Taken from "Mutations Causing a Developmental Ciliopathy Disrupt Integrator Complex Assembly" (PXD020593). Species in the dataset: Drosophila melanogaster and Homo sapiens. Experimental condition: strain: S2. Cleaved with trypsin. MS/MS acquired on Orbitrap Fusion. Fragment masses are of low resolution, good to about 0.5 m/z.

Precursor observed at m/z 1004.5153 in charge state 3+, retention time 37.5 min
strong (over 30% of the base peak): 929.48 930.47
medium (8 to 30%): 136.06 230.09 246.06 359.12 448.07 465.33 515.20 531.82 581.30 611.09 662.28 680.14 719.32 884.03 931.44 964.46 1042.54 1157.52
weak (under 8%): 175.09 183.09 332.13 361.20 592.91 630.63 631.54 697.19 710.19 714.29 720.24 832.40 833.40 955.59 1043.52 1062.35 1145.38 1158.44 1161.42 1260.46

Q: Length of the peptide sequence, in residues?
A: 28 residues long.

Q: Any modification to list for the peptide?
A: No modification to report.

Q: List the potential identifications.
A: ITENAGQYQGVVVYSMNDLPLGFGVLAR
Confidence: 99%
Other contenders: none

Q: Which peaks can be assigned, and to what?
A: y9 929.48 | y9 iso1 930.47 | y7 719.32 | y9++ 465.33 | y10 1042.54 | y3 359.12 | y5 515.20 | imm Y 136.06 | y6 662.28 | b10++ 531.82 | y2 246.06 | b11++ 581.30 | y4++ or b4++ 230.09 | y11 1157.52 | y6++ 332.13 | y7 iso1 720.24 | y1 175.09 | y10 iso1 1043.52 | b10 1062.35 | b11 1161.42 | y8 832.40 | b7-NH3 697.19 | y11 iso1 1158.44 | b7 714.29 | b12 1260.46